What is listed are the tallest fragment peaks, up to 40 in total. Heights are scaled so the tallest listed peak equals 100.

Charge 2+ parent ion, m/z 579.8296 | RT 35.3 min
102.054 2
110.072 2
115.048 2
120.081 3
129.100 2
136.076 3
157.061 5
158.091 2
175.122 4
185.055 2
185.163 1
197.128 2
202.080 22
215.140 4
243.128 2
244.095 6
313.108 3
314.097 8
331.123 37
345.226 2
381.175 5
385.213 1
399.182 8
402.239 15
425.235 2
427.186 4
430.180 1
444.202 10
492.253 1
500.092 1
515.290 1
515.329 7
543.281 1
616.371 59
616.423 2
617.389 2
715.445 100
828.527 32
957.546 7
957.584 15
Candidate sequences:
- SNEIVTIGGIR [0.99]
Molecular formula: C49H87N15O17
Calculated monoisotopic mass: 1157.6404 Da
Ions assigned:
  175.122 y1
  345.226 y3
  402.239 y4
  515.329 y5
  616.371 y6
  715.445 y7
  828.527 y8
  957.584 y9
  202.080 b2
  331.123 b3
  444.202 b4
  543.281 b5
  158.091 y1-NH3
  385.213 y4-NH3
  185.055 b2-NH3
  314.097 b3-NH3
  427.186 b4-NH3
  115.048 int. GG
  197.128 int. TI-H2O
  215.140 int. TI
  102.054 E immonium

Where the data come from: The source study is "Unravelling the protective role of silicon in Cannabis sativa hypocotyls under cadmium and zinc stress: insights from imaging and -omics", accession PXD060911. Organism of origin: Cannabis sativa. The study asks how cadmium and zinc stress affect bast fibre formation in young hemp hypocotyls, and whether silicon protects against them. Plants were grown as control, silicon alone, cadmium, cadmium plus silicon, zinc, and zinc plus silicon, with 4 biological replicates each. Hypocotyl cell wall proteins were extracted in fractions and analysed by proteomics alongside microscopy. Experimental condition: material: hypocotyl; treatment: cadmium + silicon. The peptides come from proteins digested with trypsin. These are CID spectra acquired on TripleTOF 6600.